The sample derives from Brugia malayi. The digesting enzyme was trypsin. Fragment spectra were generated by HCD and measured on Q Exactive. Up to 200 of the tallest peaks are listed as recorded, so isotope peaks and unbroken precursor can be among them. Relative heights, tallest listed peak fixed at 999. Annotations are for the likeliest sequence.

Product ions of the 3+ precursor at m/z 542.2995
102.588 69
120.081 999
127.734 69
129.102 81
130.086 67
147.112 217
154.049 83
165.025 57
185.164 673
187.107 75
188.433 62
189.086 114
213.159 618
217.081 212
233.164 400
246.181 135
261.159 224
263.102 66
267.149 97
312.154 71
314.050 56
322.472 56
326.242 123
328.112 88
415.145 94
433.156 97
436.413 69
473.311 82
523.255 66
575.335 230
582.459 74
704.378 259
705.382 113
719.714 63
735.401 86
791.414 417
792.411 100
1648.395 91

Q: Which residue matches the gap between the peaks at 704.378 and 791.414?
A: That is a gap of 87.036, so it matches serine (S) (residue mass 87.032).

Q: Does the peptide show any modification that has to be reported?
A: No.

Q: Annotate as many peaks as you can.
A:
147.112,y1
246.181,y2
575.335,y5
704.378,y6
791.414,y7
213.159,b2
326.242,b3
473.311,b4
735.401,b6
129.102,y1-18
130.086,y1-17
185.164,a2
187.107,internal-VS
189.086,internal-SE-28
217.081,internal-SE
233.164,internal-LF-28
261.159,internal-LF
263.102,internal-FD
433.156,internal-SEDT
523.255,internal-LFFD
120.081,imm(F)
705.382,y6 M+1
792.411,y7 M+1

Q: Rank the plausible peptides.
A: LVLFFDVSEDTLVK, probability 0.99

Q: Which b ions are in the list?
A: b2, b3, b4 and b6.